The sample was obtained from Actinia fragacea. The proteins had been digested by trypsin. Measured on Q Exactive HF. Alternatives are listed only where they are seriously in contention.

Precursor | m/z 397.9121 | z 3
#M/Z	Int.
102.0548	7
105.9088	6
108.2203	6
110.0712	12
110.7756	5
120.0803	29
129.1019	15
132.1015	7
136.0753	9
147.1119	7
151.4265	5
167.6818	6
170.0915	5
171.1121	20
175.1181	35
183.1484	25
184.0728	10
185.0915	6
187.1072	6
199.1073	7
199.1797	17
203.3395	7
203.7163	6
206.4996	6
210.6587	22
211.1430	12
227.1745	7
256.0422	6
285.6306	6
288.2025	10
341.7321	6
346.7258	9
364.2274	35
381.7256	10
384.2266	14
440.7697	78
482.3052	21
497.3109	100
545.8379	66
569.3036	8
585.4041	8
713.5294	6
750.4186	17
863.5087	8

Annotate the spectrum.
| m/z | ion |
|---|---|
| 102.05 | immonium E |
| 171.11 | a(2) |
| 175.12 | y(1) |
| 183.15 | internal PL-CO |
| 199.11 | b(2) |
| 199.18 | internal LL-CO |
| 211.14 | internal PL |
| 227.17 | internal LL |
| 288.20 | y(2) |
| 364.23 | y(9)+++ |
| 384.23 | y(6)++ |
| 440.77 | y(7)++ |
| 482.31 | y(4) |
| 497.31 | y(8)++ |
| 545.84 | y(9)++ |
| 750.42 | y(6)-NH3 |
| 863.51 | y(7)-NH3 |

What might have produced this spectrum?
TPLLERPPLR, 0.99